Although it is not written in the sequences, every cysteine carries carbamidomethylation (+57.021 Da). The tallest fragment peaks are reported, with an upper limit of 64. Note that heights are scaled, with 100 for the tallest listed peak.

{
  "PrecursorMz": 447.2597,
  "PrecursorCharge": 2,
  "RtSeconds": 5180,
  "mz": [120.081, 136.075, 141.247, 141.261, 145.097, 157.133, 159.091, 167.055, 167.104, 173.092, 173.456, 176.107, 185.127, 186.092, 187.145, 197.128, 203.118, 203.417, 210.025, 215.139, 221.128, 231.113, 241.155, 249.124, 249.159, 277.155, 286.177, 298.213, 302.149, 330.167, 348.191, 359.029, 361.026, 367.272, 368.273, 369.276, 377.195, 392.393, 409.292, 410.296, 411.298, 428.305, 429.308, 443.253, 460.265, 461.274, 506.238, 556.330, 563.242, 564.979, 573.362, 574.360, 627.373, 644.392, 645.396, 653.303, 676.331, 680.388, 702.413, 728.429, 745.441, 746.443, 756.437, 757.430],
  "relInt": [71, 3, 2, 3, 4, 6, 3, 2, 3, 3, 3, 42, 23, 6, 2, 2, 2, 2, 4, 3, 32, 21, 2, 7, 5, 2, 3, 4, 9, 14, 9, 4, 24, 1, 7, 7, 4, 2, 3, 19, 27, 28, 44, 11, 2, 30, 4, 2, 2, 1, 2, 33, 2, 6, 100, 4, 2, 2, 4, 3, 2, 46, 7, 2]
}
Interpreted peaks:
185.127  y1
348.191  y2
461.274  y3
574.360  y4
645.396  y5
746.443  y6
249.124  b2
728.429  y6-H2O
231.113  b2-H2O
302.149  b3-H2O
221.128  a2
145.097  internal-TA-CO
173.092  internal-TA
249.159  internal-LY-CO
277.155  internal-LY
286.177  internal-TAI
298.213  internal-AIL
120.081  imm F
136.075  imm Y
Candidate sequences:
#1 FTAILYR[+10.0083] (confidence 0.99)
PTMs: a heavy SILAC label on R7; Molecular formula: C37[13C]6H66N6[15N]4O10; Calculated mass: 892.5046 Da; Precursor mass error: +0.3 ppm; Intensity explained: 56%; Source protein: MAP7 domain-containing protein 3 (MAP7D3, Q8IWC1)

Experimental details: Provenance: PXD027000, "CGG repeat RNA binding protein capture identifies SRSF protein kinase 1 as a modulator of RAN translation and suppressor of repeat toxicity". Sampled organism(s): Homo sapiens. Recorded for this sample: strain: HEK293T; material: cells; extract: FLAG pull-down of PP7-tagged RNA. Digest: trypsin. Measured on Orbitrap Fusion (HCD).